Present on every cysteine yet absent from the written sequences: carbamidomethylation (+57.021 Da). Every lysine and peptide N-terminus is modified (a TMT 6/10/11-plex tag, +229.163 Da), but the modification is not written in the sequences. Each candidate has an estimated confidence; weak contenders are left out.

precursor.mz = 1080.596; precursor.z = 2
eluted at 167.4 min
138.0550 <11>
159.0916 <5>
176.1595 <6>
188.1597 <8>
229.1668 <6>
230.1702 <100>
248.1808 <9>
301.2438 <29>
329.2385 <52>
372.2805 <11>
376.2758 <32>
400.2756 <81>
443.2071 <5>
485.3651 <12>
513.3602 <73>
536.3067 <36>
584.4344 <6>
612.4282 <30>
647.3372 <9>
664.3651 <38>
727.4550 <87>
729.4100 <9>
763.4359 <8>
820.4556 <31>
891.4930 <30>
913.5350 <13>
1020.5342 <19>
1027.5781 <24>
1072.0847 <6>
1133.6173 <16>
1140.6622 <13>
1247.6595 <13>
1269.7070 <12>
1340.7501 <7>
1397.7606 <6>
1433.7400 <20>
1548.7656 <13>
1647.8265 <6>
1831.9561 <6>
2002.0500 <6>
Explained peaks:
376.2758  y1
536.3067  y2
664.3651  y3
763.4359  y4
820.4556  y5
891.4930  y6
1020.5342  y7
1133.6173  y8
1247.6595  y9
1433.7400  y10
1548.7656  y11
1647.8265  y12
1831.9561  y14
329.2385  b1
400.2756  b2
513.3602  b3
612.4282  b4
727.4550  b5
913.5350  b6
1027.5781  b7
1140.6622  b8
1269.7070  b9
1340.7501  b10
1397.7606  b11
647.3372  y3-NH3
301.2438  a1
372.2805  a2
485.3651  a3
584.4344  a4
1072.0847  precursor-NH3²⁺
159.0916  W immonium
230.1702  intact tag
Ranked matches:
1. VALVDWNLEAGVQCK (prob. 0.99)
Modified residues: only the fixed ones; Chemical formula: C91[13C]8H160N22[15N]2O27S; Explained intensity: 93%; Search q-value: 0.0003; Source protein: 15-hydroxyprostaglandin dehydrogenase [NAD(+)] (HPGD, P15428); Position in protein: 32-46; Species: Homo sapiens; Measured neutral mass: 2159.177 Da

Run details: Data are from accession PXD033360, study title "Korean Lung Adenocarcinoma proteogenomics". The sample under study is from Homo sapiens. Conditions of this sample: material: lung tissue; clinical group: never-smoker lung adenocarcinoma without EGFR or ALK alteration; extract: tryptic peptides, high-pH reversed-phase fraction, global proteome; fraction: 11. The digesting enzyme was trypsin. Setup: Q Exactive, HCD.